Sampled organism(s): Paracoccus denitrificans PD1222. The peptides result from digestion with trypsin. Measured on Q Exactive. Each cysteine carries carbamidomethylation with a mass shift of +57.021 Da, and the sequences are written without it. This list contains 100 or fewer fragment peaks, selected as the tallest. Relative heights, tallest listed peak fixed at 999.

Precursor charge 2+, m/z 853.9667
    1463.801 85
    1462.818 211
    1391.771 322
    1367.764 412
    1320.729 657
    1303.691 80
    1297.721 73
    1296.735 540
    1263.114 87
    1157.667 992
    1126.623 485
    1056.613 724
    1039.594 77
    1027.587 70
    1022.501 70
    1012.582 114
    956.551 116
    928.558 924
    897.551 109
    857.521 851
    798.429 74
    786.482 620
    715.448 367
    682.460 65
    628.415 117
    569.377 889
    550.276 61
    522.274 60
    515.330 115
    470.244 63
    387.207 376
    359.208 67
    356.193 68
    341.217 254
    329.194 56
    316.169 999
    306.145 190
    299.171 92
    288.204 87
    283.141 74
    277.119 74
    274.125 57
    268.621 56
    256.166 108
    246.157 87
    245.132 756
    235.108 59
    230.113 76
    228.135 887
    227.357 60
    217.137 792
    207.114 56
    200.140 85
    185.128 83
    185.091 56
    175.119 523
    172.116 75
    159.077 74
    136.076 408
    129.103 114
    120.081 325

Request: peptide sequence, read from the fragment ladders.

The precursor ion (m/z 853.9667, charge 2+) has a neutral mass of 1705.919 Da.

y series, C-terminal end first, starting from the mass of water plus a proton (19.018):
y1 175.119: +156.101 = R
y2 288.204: +113.085 = L/I
y4 515.330: +227.126 = perhaps A + R, or L/I + N, or Q + V (order unknown)
y5 628.415: +113.085 = L/I
y6 715.448: +87.033 = S
y7 786.482: +71.034 = A
y8 857.521: +71.039 = A
y9 928.558: +71.037 = A
y10 1056.613: +128.055 = Q
y11 1157.667: +101.054 = T
y12 1320.729: +163.062 = Y
y13 1391.771: +71.042 = A
From the end of the y ladder to the whole peptide (MH+): 315.16 = unidentified residues

b ladder, read from the N-terminal end, beginning with a proton (1.007):
b2 245.132: +244.125 = perhaps F + P, or L/I + M (order unknown)
b3 316.169: +71.037 = A
b4 387.207: +71.038 = A
b5 550.276: +163.069 = Y

So far the sequence reads <gap 244.125>AAYTQAAASL<gap 227.126>LR, with masses in place of the unread parts. L = Leu or Ile.

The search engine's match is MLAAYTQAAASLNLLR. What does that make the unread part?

ML weighs 244.125, for the gap of 244.125.
NL weighs 227.127, for the gap of 227.126.
The whole peptide comes to 1705.919 Da, against 1705.919 measured.

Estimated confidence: 0.99
Matched peaks: b3+ = 316.169, y11+ = 1157.667, y9+ = 928.558, y8+ = 857.521, a2+ = 217.137, b2+ = 245.132, y10+ = 1056.613, y12+ = 1320.729, y7+ = 786.482, y1+ = 175.119, Imm-Y = 136.076, b4+ = 387.207, y6+ = 715.448, y13+ = 1391.771, internal AAY = 306.145, y5+ = 628.415, y4+ = 515.330, internal LAA = 256.166, y2+ = 288.204, internal LA = 185.128, y12-NH3+ = 1303.691, y10-NH3+ = 1039.594, internal TQ = 230.113, internal AS = 159.077, b5+ = 550.276, a5+ = 522.274, internal AY = 235.108, internal AY-CO = 207.114
Likely co-fragmented peptide: INIAGLNDNTIPILAR, 2+, precursor 854.49. Ions: b2+ = 228.135, y2+ = 246.157, b3+ = 341.217, y5+ = 569.377, y6+ = 682.460, y8+ = 897.551, y9+ = 1012.582, y10+ = 1126.623, y12+ = 1296.735, y13+ = 1367.764